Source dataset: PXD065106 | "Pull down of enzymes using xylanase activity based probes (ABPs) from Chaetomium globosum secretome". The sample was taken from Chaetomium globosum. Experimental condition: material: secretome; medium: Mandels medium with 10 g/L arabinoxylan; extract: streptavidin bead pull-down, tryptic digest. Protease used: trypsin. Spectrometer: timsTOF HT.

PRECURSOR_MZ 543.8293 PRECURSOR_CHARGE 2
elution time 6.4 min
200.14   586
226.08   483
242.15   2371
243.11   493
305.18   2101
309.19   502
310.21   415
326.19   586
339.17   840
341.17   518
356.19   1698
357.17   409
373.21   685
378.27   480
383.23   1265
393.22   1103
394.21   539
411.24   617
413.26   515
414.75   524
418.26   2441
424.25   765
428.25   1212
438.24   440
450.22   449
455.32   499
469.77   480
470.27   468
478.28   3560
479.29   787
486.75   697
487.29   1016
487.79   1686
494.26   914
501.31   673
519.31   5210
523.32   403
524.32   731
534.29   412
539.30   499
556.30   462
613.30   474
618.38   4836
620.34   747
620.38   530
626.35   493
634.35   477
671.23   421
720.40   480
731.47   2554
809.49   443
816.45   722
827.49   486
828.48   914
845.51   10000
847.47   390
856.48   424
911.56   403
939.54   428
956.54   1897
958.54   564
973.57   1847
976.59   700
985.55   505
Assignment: IQNLVTIGTK
Reliability: very strong
Lower-ranked matches: none in contention
Modified residues: none
Mass error: -0.4 ppm
Explained intensity: 64%
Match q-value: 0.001
Measured neutral mass: 1085.644 Da
Annotated peaks: 305.18 y3, 418.26 y4, 519.31 y5, 618.38 y6, 731.47 y7, 845.51 y8, 973.57 y9, 487.29 y9(2+), 242.15 b2, 356.19 b3, 501.31 y5-18, 827.49 y8-18, 828.48 y8-17, 414.75 y8-17(2+), 956.54 y9-17, 478.28 y9-18(2+), 339.17 b3-17, 243.11 internal-QN, 373.21 internal-TIGT, 428.25 internal-NLVT